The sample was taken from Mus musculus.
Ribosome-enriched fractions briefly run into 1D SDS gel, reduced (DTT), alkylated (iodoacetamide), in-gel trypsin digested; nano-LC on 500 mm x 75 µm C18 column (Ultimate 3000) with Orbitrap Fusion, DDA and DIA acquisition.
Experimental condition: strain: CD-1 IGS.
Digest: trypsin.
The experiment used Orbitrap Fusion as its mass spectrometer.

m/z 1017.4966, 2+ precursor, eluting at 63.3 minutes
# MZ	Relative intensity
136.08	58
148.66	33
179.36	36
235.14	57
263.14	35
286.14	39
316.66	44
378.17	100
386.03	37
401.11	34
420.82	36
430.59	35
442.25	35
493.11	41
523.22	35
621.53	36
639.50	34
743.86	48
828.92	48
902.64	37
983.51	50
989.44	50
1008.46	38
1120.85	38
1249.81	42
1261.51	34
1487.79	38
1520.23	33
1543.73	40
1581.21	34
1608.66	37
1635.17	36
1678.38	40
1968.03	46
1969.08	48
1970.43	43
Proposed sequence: YVDLGPTSLVHEVTC(cam)DTK (confidence 0.90)
Modifications: carbamidomethylation on C15; Elemental formula: C88H140N22O31S; Calculated monoisotopic mass: 2032.9776 Da; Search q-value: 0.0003; Observed mass: 2032.979 Da; Residues whose order the peaks leave open: Y1-V2, P6-V10, H11-T14, C15-K18
What each peak is:
- b3, 378.17
- immonium Y, 136.08
- a2, 235.14
- y8, 989.44
- y15++, 828.92
- y13++, 743.86
- y14, 1543.73
- DLG internal, 286.14
- b2, 263.14
- y4, 523.22